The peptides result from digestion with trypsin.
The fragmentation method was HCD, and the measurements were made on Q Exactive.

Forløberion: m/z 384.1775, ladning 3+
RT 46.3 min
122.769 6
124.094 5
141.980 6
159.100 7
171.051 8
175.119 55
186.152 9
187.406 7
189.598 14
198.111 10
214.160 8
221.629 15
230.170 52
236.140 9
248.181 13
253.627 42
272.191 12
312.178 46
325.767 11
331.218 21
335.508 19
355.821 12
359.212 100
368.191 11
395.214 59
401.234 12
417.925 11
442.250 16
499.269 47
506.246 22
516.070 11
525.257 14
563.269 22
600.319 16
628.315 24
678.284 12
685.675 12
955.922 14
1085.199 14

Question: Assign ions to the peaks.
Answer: 175.119 [y1+] | 312.178 [y2+] | 359.212 [b1+] | 506.246 [b2+] | 563.269 [b3+] | 395.214 [y3-CH4SO+] | 442.250 [b2-CH4SO+] | 499.269 [b3-CH4SO+] | 628.315 [b4-CH4SO+] | 331.218 [a1+] | 230.170 [whole tag]

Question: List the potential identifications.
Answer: [TMT6plex]-EM[Oxidation]GEM[Oxidation]HR 98%

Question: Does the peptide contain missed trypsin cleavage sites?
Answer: No, none.

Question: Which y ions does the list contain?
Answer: y1 and y2.

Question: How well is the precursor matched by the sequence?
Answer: The error is -0.3 ppm, given a calculated m/z of 384.1776.

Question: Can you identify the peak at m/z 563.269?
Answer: The ion b3+ accounts for m/z 563.269: the first 3 residues (EMG), charge 1+.